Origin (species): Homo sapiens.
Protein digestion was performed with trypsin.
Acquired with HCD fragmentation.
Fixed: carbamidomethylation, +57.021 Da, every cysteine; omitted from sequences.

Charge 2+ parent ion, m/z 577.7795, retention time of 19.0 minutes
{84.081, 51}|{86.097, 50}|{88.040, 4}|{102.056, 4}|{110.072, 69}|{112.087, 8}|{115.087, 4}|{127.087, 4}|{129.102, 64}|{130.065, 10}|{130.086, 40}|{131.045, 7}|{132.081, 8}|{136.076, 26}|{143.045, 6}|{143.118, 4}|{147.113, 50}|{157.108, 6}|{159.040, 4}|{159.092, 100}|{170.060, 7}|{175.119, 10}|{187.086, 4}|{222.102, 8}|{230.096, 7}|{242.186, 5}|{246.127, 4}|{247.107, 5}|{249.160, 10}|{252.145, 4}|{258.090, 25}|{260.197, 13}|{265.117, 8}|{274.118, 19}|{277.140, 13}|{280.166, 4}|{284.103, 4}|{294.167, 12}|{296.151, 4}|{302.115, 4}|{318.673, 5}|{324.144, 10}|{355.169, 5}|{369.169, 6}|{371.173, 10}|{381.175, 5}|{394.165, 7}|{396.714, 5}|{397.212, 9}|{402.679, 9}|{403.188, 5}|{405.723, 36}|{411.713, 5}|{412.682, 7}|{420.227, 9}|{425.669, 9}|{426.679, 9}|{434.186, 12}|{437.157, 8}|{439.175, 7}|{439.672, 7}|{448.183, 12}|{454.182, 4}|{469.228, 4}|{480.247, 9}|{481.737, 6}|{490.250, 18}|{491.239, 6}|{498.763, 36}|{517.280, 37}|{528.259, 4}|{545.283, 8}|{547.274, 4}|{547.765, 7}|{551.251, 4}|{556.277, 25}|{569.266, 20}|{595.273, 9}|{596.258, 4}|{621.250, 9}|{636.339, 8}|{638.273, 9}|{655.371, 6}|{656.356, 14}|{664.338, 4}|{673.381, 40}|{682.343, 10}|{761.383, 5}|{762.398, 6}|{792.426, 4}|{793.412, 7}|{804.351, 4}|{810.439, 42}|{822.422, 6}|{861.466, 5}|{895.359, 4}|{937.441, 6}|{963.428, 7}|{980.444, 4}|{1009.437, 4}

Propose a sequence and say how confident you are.
1. [Carbamyl]-DWHRPCLK (confidence 0.99)

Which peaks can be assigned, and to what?
159.092 imm. W
110.072 imm. H
129.102 y1-H2O
84.081 imm. K-NH3
86.097 imm. L/I
147.113 y1
810.439 y6
673.381 y5
130.086 y1-NH3
517.280 y4
498.763 y7(2+)
405.723 y6(2+)
258.090 int. PC
569.266 p-NH3(2+)
490.250 y7-NH3(2+)
656.356 y5-NH3
260.197 y2
294.167 int. HR
448.183 b6(2+)
371.173 int. PCL
324.144 int. WH
420.227 y3
638.273 b4
397.212 y6-NH3(2+)
621.250 b4-NH3
480.247 int. WHR
112.087 imm. R-NH3
439.672 b6-NH3(2+)
230.096 int. PC-CO
439.175 b6-H2O(2+)
131.045 a1
793.412 y6-NH3
242.186 y2-H2O
159.040 b1
88.040 imm. D
296.151 int. WH-CO
895.359 b6
551.251 int. HRPC
454.182 a3

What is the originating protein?
Cysteine-rich protein 1 (CRIP1, P50238), residues 23 to 30.

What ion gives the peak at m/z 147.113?
What appears at m/z 147.113 is y1, namely the last residue (K), charge 1+.

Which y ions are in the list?
y1, y2, y3, y4, y5, y6 and y7.